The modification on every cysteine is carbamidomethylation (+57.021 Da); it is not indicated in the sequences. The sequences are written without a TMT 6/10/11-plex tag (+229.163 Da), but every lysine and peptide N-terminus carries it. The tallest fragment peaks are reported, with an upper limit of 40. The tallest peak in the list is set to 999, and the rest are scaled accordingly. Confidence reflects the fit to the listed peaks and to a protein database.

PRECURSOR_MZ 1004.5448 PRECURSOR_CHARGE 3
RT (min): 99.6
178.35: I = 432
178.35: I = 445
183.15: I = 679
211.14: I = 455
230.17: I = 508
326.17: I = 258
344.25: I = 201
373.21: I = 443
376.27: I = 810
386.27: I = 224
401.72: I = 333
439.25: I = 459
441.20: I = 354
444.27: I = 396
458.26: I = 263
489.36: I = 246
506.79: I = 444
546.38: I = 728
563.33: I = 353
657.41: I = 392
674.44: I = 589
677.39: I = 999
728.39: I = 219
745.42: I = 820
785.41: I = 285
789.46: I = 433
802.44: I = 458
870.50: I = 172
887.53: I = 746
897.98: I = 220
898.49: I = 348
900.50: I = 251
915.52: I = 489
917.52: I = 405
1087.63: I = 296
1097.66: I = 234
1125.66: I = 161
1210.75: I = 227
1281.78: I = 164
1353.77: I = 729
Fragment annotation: y1 +K 376.27 | y2 +L 489.36 | y3 +G 546.38 | y4 +Q 674.44 | y5 +D 789.46 | y6 +Q 917.52 | y8 +GI 1087.63 | b1 +R 386.27 | b4 +FPD 745.42 | b4^2 373.21 | b5 +G 802.44 | b5^2 401.72 | b6 +I 915.52 | b6^2 458.26 | b7^2 +P 506.79 | b8 +L 1125.66 | b8^2 563.33 | b10 +LD 1353.77 | b10^2 677.39 | y4-NH3 657.41 | y6-NH3 900.50 | b4-NH3 728.39 | b5-NH3 785.41 | b6-NH3 898.49 | a6 887.53 | a8 1097.66 | int IP-CO 183.15 | int IP 211.14 | int LDP 326.17 | int PLLD 439.25 | int DPID 441.20 | cleaved tag 230.17
Best candidate: RFPDGIPLLDPIDDMGIQDQGLK (confidence 99%)
Modified residues: only the fixed ones
Molecular formula: C129[13C]8H221N31[15N]2O40S
Calculated mass: 3010.6203 Da
Share of listed intensity explained: 86%
Backbone bonds with an ion: 14 of 22
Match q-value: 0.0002
Protein: Exosome RNA helicase MTR4 (MTREX, P42285)
Residues: 769-791
Taxon: Homo sapiens

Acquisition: Organisms in this study: Homo sapiens and Mus musculus. Experimental condition: material: patient-derived xenograft tumor; clinical group: ER-positive breast cancer; fraction: 05. The enzyme used for digestion was trypsin. Run on LTQ Orbitrap, fragmented with HCD.